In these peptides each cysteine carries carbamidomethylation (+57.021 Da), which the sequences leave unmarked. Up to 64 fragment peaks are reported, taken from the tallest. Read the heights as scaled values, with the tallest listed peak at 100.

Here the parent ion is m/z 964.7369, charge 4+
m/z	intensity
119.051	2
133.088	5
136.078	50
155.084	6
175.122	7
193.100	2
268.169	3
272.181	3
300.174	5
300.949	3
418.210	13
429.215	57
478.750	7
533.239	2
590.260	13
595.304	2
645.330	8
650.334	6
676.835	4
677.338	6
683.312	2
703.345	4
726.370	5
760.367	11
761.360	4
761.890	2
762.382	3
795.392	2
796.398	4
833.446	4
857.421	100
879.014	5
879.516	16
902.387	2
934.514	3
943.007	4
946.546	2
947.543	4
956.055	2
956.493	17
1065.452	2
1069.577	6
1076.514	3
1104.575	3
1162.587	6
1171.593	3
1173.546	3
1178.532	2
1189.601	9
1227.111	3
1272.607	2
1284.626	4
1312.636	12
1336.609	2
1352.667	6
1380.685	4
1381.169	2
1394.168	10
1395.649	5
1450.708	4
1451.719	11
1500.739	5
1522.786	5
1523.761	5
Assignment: ALQEAHPDVDIYVASLDEKLDEN(deam)GYIVPGLGDAGDR (0.40)
Observed mass: 3854.918 Da
Fragment ions: 136.078: Imm-Y | 155.084: PG internal | 175.122: y1 | 268.169: PGL internal | 418.210: y4 | 429.215: y9^2+ | 478.750: y10^2+ | 533.239: y5 | 590.260: y6 | 595.304: b11^2+ | 645.330: y13^2+ | 650.334: b6 | 676.835: b12^2+ | 677.338: b12^2+ iso1 | 703.345: y7 | 726.370: b13^2+ | 760.367: y8 | 761.890: b14^2+ | 796.398: b15-H2O^2+ | 857.421: y9 | 956.493: y10 | 1069.577: y11 | 1076.514: b10 | 1104.575: b20^2+ | 1171.593: b11-H2O | 1189.601: b11 | 1312.636: b24^2+ | 1352.667: b12 | 1394.168: b25^2+ | 1450.708: b26^2+ | 1522.786: b14

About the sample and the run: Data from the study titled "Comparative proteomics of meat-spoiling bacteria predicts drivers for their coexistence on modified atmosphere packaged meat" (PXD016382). Experimental condition: material: bacterial cells; medium: meat simulation medium; time: exponential growth phase. Proteolysis was carried out with trypsin. Precursors were fragmented using HCD; instrument: Q Exactive HF-X.